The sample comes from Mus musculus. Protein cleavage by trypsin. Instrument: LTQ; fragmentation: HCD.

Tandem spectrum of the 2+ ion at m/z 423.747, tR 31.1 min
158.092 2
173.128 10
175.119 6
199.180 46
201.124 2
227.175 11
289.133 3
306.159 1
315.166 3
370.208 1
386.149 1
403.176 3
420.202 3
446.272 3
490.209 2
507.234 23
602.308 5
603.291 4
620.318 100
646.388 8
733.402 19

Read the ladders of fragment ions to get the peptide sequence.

The precursor appears at m/z 423.747 with charge 2+; its neutral mass is 845.479 Da.

y-ion ladder, read starting at the C-terminus, from H2O plus a proton (19.018):
y1 175.119: +156.101 = R
y2 306.159: +131.040 = M
y3 420.202: +114.043 = N
y4 507.234: +87.032 = S
y5 620.318: +113.084 = L/I
y6 733.402: +113.084 = L/I
Taking the last y ion from MH+ leaves 113.08 = L/I

With a calculated mass of 845.479 Da, IILSNMR is the matched peptide. The ladders do not distinguish L from I.

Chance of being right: 0.99
Peak identities: 158.09 = y1-NH3, 173.13 = int. LS-CO, 175.12 = y1, 199.18 = a2, 201.12 = int. LS, 227.18 = b2, 289.13 = y2-NH3, 306.16 = y2, 315.17 = int. LSN, 403.18 = y3-NH3, 420.20 = y3, 490.21 = y4-NH3, 507.23 = y4, 602.31 = y5-H2O, 603.29 = y5-NH3, 620.32 = y5, 733.40 = y6